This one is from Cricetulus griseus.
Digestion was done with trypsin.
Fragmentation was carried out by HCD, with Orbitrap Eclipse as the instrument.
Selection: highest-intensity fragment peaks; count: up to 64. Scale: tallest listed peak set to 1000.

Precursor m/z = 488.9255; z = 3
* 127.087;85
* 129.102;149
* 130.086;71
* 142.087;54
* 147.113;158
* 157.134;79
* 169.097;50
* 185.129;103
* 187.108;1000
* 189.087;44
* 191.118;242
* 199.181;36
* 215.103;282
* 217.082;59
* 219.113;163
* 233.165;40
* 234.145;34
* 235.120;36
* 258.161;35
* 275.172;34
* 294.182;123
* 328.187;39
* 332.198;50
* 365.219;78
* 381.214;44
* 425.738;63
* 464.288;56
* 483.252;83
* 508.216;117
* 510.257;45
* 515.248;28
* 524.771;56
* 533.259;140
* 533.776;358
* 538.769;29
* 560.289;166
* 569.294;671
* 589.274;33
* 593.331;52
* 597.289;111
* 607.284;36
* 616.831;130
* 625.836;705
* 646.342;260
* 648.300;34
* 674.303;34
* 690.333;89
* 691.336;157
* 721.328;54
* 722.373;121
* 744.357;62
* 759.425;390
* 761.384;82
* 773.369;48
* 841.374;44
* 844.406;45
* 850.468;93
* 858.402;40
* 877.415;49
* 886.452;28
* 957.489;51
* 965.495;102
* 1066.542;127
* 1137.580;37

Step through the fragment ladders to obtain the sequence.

The neutral mass of the precursor (m/z 488.9255, 3+) is 1463.755 Da.

y series, read from the C-terminus, starting from water plus a proton (19.018):
y1 147.113: +128.095 = K
y2 294.182: +147.069 = F
y3 365.219: +71.037 = A
y4 464.288: +99.069 = V
y5 593.331: +129.043 = E
y6 722.373: +129.042 = E
y7 850.468: +128.095 = K
y8 965.495: +115.027 = D
y9 1066.542: +101.047 = T
y10 1137.580: +71.038 = A
MH+ minus the last y ion: 327.18 = a stretch that the mass alone does not identify

b ladder from the N-terminus, baseline proton = 1.007:
b2 215.103: +214.096 = a gap that could be D + V
b3 328.187: +113.084 = L/I

What the steps support is [214.096]LATDKEEVAFK; they leave the rest open. L is written for L/I.

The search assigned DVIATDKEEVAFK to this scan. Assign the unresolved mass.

214.096 = DV (calculated 214.095)
Its calculated mass is 1463.751 Da, and the precursor gives 1463.755.

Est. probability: 99%
Matched peaks: 129.102: y1-H2O, 130.086: y1-NH3, 147.113: y1, 157.134: IA-CO internal, 185.129: IA internal, 187.108: a2, 189.087: TD-CO internal, 191.118: AF-CO internal, 215.103: b2, 217.082: TD internal, 219.113: AF internal, 294.182: y2, 328.187: b3, 365.219: y3, 381.214: b4-H2O, 425.738: y7^2, 464.288: y4, 483.252: y8^2, 524.771: y9-H2O^2, 533.776: y9^2, 560.289: y10-H2O^2, 569.294: y10^2, 593.331: y5, 597.289: b6-H2O, 616.831: y11-H2O^2, 625.836: y11^2, 722.373: y6, 850.468: y7, 965.495: y8, 1066.542: y9, 1137.580: y10
Looks chimeric with: HPDASVNFSEFSK, 3+, precursor 488.90. Ions: 234.145: y2, 235.120: b2, 508.216: b5, 510.257: y4, 607.284: b6, 721.328: b7, 744.357: y6, 858.402: y7